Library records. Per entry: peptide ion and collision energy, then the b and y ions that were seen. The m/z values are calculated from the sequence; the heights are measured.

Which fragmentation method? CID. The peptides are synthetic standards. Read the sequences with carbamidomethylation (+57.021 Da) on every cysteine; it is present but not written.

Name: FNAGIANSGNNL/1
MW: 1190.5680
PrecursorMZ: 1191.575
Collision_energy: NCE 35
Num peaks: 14
503.261 4 b5
504.241 9 y5
574.298 2 b6
618.284 45 y6
688.341 15 b7
689.321 67 y7
775.373 25 b8
802.405 14 y8
832.395 10 b9
859.427 39 y9
930.464 100 y10
946.438 27 b10
1044.507 21 y11
1060.481 88 b11

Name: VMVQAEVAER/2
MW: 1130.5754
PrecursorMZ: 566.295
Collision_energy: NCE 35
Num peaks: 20
175.119 5 y1
231.116 7 b2
304.162 5 y2
330.185 4 b3
337.677 2 y6++
375.199 6 y3
401.706 17 y7++
451.241 100 y8++
458.243 4 b4
474.267 8 y4
516.761 12 y9++
529.280 7 b5
603.310 9 y5
658.323 8 b6
674.347 15 y6
757.391 4 b7
802.405 14 y7
828.428 3 b8
901.474 18 y8
957.471 5 b9

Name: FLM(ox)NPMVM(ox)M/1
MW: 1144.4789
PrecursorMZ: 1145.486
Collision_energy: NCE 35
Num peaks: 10
396.162 4 y3
522.238 9 b4
619.291 2 b5
624.255 96 y5
738.298 28 y6
750.331 19 b6
849.400 98 b7
885.334 21 y7
996.435 100 b8
998.418 2 y8

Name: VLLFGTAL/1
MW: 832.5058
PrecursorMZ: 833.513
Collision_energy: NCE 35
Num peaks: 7
326.244 4 b3
473.312 11 b4
508.277 33 y5
530.334 8 b5
621.361 26 y6
631.381 25 b6
702.419 100 b7

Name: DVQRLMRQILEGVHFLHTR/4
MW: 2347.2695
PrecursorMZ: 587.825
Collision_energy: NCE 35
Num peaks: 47
175.119 3 y1
207.116 1 y3++
215.103 1 b2
276.167 4 y2
303.840 2 y7+++
337.193 4 y5++
372.197 1 b6++
380.882 2 b9+++
403.556 1 y10+++
405.722 19 y6++
413.226 20 y3
441.251 2 y11+++
450.248 6 b7++
461.591 1 b11+++
480.598 3 b12+++
483.767 15 y8++
499.262 4 b4
513.621 4 b13+++
514.277 4 b8++
526.310 36 y4
535.971 4 y13+++
548.288 4 y9++
559.307 80 b14+++
570.819 17 b9++
579.651 4 y14+++
604.830 2 y10++
608.330 14 b15+++
612.346 24 b5
617.345 6 y15+++
627.361 5 b10++
646.024 8 b16+++
661.372 4 y11++
669.379 4 y16+++
673.378 46 y5
691.882 15 b11++
712.065 13 y17+++
720.393 42 b12++
725.402 6 y12++
743.387 3 b6
745.088 2 y18+++
769.927 100 b13++
803.452 1 y13++
810.437 6 y6
838.457 32 b14++
899.488 1 b7
911.991 2 b15++
968.533 6 b16++